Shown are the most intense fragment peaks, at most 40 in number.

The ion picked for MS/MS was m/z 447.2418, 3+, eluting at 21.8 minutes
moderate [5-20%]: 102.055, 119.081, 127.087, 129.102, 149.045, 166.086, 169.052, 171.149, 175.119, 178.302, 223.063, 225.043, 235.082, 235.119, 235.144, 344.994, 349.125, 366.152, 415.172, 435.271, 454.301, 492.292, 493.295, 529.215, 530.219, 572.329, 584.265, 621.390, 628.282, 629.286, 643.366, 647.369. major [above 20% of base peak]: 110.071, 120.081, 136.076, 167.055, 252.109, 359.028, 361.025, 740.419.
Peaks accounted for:
mz,ion
102.06,E immonium
110.07,H immonium
120.08,F immonium
171.15,a2
175.12,y1
435.27,y3
572.33,y4
643.37,y5
740.42,y6
Best match: VVQGSEPAHFLR
Posterior probability: 90%
Formula: C60H94N18O17
Calculated mass: 1338.7044 Da
Explained intensity: 25%
Cleavages seen: 5 of 11
Protein's organism: Scylla paramamosain
Measured neutral mass: 1338.704 Da
Stretches of unproven order: V1-E6, F10-L11

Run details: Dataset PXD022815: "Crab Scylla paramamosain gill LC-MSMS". The sample was prepared from Scylla paramamosain. The peptides result from digestion with trypsin. The instrument in this experiment was Orbitrap Fusion Lumos; ions were fragmented by HCD.